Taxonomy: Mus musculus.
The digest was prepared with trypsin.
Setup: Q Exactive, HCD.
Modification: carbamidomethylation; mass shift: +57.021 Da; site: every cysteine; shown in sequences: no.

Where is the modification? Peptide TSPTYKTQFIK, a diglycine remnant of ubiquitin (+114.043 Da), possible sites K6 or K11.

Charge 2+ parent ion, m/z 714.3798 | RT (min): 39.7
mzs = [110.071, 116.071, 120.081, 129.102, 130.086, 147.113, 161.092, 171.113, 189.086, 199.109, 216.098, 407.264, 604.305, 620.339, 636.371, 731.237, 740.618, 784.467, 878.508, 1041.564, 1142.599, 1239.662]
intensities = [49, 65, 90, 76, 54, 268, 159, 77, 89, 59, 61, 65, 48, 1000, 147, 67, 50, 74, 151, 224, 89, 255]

Site assignment: K6 (TSPTYK[GG]TQFIK). On the basis of y1 at 147.113, y3 at 407.264 and y5 at 636.371, the site that fits is K6, not K11.

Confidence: confident
Interpreted peaks:
ion	m/z
y9^2	620.339
y1	147.113
y9	1239.662
y7	1041.564
a2	161.092
y6	878.508
y5	636.371
imm F	120.081
b2	189.086
internal PT-CO	171.113
y1-H2O	129.102
y3	407.264
internal PT	199.109
y1-NH3	130.086
internal PTYK[GG]	604.305